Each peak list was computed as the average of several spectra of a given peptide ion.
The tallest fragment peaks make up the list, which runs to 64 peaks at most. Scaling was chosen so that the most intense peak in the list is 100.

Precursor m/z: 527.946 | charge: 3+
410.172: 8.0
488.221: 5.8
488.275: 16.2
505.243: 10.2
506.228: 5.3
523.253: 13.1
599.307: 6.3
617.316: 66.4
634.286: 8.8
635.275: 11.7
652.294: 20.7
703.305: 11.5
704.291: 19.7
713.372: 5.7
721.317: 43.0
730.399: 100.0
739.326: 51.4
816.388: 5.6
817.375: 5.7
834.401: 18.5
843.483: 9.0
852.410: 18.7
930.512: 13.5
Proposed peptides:
1) QHGSIESILENLNK (prob. 99%)
PTMs: none | Share of listed intensity explained: 90% | Cleavages seen: 7 of 13 | Protein's organism: Zea mays | Residues the ladder does not order: Q1-S4, N11-K14
Peak annotations:
mz,ion
410.172,b_4
488.275,y_4
505.243,b_5-H2O
506.228,b_5-NH3
523.253,b_5
599.307,y_5-H2O
617.316,y_5
634.286,b_6-H2O
635.275,b_6-NH3
652.294,b_6
713.372,y_6-NH3
721.317,b_7-H2O
730.399,y_6
739.326,b_7
834.401,b_8-H2O
843.483,y_7
852.410,b_8
930.512,y_8

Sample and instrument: Sample organism: Zea mays. Method used for fragmentation: CID.